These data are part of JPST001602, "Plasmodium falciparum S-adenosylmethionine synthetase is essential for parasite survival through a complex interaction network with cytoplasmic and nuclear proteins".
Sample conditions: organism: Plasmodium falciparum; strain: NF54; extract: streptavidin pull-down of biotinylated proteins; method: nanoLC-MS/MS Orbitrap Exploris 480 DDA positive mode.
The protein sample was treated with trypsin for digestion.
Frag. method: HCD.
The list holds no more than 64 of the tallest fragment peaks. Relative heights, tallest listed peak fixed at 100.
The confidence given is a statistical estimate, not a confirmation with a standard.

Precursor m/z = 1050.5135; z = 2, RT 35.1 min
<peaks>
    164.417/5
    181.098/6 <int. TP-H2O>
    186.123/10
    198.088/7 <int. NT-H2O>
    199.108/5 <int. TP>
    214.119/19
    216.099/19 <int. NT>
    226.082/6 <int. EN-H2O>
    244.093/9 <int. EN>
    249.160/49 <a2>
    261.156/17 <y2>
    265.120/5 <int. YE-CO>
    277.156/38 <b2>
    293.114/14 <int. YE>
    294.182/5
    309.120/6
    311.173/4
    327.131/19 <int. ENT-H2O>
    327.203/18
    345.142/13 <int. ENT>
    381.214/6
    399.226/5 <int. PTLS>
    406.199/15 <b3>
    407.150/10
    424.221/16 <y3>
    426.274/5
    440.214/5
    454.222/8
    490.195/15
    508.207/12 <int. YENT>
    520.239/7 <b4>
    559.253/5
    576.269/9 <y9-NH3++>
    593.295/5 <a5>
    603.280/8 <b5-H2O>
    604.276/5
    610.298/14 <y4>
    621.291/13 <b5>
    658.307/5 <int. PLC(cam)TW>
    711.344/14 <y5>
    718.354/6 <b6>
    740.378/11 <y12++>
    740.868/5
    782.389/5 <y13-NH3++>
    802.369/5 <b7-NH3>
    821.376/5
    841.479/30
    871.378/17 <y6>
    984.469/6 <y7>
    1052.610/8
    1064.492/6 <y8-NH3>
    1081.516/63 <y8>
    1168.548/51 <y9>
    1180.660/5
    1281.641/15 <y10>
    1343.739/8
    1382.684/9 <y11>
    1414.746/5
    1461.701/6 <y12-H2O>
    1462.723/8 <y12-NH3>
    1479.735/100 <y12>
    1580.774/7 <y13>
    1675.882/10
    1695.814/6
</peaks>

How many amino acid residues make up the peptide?
Residue count: 17.

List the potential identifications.
IYENTPTLSPLC(cam)TWYNK [0.99]
Likely interfering peptide: NVIVSSSAYEPIPQDLLQK (2+, m/z 1051.07): b2 214.119, b3 327.203, b4 426.274, y7 841.479, y10 1180.660